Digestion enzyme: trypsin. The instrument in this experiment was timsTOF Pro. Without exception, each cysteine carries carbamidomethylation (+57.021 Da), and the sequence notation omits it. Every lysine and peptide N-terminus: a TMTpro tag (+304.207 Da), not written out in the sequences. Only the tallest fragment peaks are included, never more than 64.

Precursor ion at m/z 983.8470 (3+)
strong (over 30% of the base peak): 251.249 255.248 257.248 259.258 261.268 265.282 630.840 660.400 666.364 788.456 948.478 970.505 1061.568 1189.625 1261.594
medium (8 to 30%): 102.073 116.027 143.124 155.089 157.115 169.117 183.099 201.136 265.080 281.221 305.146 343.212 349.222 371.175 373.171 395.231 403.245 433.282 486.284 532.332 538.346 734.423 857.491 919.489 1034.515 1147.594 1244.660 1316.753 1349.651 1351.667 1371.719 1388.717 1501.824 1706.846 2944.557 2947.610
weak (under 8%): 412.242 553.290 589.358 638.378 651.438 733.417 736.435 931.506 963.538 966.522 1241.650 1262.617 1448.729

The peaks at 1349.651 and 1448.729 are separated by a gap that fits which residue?
The two peaks differ by 99.078; this matches valine (V), residue mass 99.068.

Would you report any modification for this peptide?
No.

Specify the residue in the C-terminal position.
R (arginine).

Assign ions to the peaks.
- y(5), 589.36
- y(7) +SG, 733.42
- y(9) +AD, 919.49
- y(10) +D, 1034.52
- y(11) +L, 1147.59
- y(12) +D, 1262.62
- y(13) +S, 1349.65
- y(14) +V, 1448.73
- b(2) +QV, 532.33
- b(3) +Q, 660.40
- b(4) +Q, 788.46
- b(5) +C, 948.48
- b(6) +L, 1061.57
- b(7) +Q, 1189.63
- b(10) +AAG, 1388.72
- b(11) +L, 1501.82
- b(10)-NH3, 1371.72
- int(DSGL), 373.17

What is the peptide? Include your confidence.
#1 QVQQCLQAAGLVSDLDADSGLTLSR 99%

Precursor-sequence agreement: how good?
theoretical_mz=983.8472; error=-0.2 ppm.

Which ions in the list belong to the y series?
y5, y7, y9, y10, y11, y12, y13 and y14.